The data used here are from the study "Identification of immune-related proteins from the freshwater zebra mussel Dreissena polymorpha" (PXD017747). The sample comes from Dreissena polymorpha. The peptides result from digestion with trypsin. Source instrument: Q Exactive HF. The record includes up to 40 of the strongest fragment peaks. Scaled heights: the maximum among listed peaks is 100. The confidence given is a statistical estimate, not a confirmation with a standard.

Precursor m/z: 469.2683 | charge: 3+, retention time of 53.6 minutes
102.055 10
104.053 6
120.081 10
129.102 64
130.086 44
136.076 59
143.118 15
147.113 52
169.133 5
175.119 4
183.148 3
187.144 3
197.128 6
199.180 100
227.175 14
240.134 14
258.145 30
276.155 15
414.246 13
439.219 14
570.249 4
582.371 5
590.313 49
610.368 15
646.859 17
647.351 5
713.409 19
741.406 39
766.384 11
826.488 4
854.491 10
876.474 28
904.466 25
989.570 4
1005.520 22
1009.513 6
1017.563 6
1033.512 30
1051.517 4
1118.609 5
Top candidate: LLGLSRPVMYEK - firm
Matched intensity: 68%
Cleavages seen: 7 of 11
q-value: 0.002
Measured neutral mass: 1404.783 Da
Residues the ladder does not order: G3-L4, S5-R6, P7-M9
Ion assignments: 102.06 [imm. E], 104.05 [imm. M], 129.10 [y1-H2O+], 130.09 [y1-NH3+], 136.08 [imm. Y], 147.11 [y1+], 169.13 [internal PV-CO], 197.13 [internal PV], 199.18 [a2+], 227.18 [b2+], 258.15 [y2-H2O+], 276.16 [y2+], 414.25 [internal GLSR], 439.22 [y3+], 590.31 [y10++], 646.86 [y11++], 766.38 [y6+], 904.47 [y7-H2O+], 1009.51 [y8+]